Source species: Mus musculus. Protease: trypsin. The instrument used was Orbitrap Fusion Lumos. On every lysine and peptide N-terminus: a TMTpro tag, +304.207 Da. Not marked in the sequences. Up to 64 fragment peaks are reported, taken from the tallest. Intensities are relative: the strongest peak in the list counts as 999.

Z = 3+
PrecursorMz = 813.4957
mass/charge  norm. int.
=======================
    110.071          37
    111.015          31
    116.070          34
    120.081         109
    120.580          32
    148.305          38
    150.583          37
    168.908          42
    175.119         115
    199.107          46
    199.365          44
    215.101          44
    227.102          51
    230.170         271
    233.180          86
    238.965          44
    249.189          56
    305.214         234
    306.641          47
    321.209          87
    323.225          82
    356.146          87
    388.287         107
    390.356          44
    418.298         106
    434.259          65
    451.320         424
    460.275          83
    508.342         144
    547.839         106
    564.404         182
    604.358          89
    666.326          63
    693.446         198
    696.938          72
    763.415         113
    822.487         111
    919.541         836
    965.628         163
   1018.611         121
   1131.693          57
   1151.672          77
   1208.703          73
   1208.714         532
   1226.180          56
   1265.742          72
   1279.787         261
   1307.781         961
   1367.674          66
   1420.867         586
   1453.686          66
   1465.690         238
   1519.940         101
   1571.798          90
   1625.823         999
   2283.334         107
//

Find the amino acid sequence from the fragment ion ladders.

The precursor at m/z 813.4957 with charge 3+ has a neutral mass of 2437.465 Da.

y-ion ladder, read starting at the C-terminus, from H2O plus a proton (19.018):
y1 451.320: +432.302 = K(+304.21)
y2 564.404: +113.084 = L/I
y3 693.446: +129.042 = E
y4 822.487: +129.041 = E
y5 919.541: +97.054 = P
y6 1018.611: +99.070 = V
y7 1131.693: +113.082 = L/I
Delta (MH+ - last y): 1306.78 = residues not identified by this step

b series, reading in from the N-terminus, initial value a proton (1.007):
b1 418.298: +417.291 = L/I with the terminal +304.21
b3 965.628: +547.330 = a gap that could be D + K(+304.21)
b5 1208.714: +243.086 = a gap that could be D + Q, or E + N, or G + W
b6 1307.781: +99.067 = V
b7 1420.867: +113.086 = L/I
b8 1519.940: +99.073 = V

That gives L[547.330 Da][243.086 Da]VLVPEELK; these steps do not settle the rest. Mass does not tell L from I, so L stands for either.

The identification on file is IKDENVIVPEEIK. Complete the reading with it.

K(tmtpro)D weighs 547.329, for the gap of 547.330.
EN weighs 243.086, for the gap of 243.086.
Its calculated mass is 2437.461 Da, and the precursor gives 2437.465.

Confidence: 99%
Matched peaks:
- 451.320: y(1)
- 564.404: y(2)
- 693.446: y(3)
- 822.487: y(4)
- 919.541: y(5)
- 460.275: y(5)++
- 1018.611: y(6)
- 1131.693: y(7)
- 418.298: b(1)
- 965.628: b(3)
- 547.839: b(4)++
- 1208.714: b(5)
- 1307.781: b(6)
- 1420.867: b(7)
- 1519.940: b(8)
- 1279.787: a(6)
- 199.107: int(PE-CO)
- 227.102: int(PE)
- 356.146: int(PEE)
- 305.214: cleaved tag